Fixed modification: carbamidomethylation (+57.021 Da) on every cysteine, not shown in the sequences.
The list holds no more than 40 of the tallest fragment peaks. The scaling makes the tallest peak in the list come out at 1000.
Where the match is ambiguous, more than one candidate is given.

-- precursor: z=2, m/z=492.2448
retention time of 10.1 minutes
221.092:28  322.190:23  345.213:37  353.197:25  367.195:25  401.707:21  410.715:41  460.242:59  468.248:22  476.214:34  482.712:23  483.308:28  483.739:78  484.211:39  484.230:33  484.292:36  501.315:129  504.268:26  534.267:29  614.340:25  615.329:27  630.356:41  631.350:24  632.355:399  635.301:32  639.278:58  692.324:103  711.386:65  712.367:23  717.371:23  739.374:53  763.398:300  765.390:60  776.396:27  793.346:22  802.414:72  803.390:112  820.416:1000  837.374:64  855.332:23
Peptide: YGMMRPTK, very strong, 99%
PTMs: none; Calculated mass: 982.4728 Da; Error: +2.2 ppm; Intensity explained: 73%; Bond coverage: 6 of 7; Observed mass: 982.475 Da; Order taken from the database: P6-T7
Assigned peaks:
820.416 y7
632.355 y5
763.398 y6
501.315 y4
803.390 y7-NH3
802.414 y7-H2O
837.374 b7
639.278 b5
410.715 y7^2+
345.213 y3
484.292 y4-NH3
476.214 int GMMR
221.092 b2
483.308 y4-H2O
615.329 y5-NH3
614.340 y5-H2O
401.707 y7-H2O^2+

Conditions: The sample was obtained from Adineta vaga. Conditions of this sample: material: whole animal soluble protein extract. Proteins were digested with trypsin. Instrument | timsTOF Pro.